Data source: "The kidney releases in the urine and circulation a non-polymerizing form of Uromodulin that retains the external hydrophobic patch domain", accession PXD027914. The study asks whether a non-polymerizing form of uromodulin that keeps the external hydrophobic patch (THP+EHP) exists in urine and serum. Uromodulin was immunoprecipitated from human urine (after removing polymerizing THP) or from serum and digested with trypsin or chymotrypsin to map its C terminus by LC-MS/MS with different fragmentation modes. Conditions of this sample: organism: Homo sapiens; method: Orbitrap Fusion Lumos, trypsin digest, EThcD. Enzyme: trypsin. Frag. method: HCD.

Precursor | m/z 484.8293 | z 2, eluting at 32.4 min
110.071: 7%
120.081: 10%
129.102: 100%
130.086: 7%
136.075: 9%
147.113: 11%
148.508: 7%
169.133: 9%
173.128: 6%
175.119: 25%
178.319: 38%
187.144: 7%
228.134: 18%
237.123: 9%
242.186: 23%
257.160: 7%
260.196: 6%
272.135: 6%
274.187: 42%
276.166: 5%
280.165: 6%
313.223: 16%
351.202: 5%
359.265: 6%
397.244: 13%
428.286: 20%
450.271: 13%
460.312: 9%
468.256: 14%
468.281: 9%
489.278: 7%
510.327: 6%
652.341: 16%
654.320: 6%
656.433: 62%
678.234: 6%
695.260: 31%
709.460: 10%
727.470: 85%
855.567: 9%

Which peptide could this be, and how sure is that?
  LKAPVTVIK: 0.99

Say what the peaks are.
129.102 is y1-H2O, 727.470 is y7, 656.433 is y6, 242.186 is b2, 428.286 is y8(2+), 313.223 is b3, 397.244 is internal PVTV, 147.113 is y1, 709.460 is b7, 855.567 is y8, 460.312 is y4, 130.086 is y1-NH3, 260.196 is y2, 359.265 is y3, 510.327 is internal PVTVI

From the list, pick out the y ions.
y1, y2, y3, y4, y6, y7 and y8.

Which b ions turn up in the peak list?
b2, b3 and b7.

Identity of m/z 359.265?
You are looking at y3 at m/z 359.265, which corresponds to the last 3 residues (VIK), charge 1+.

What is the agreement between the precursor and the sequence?
We calculate m/z 484.8288, so the error is +1.1 ppm.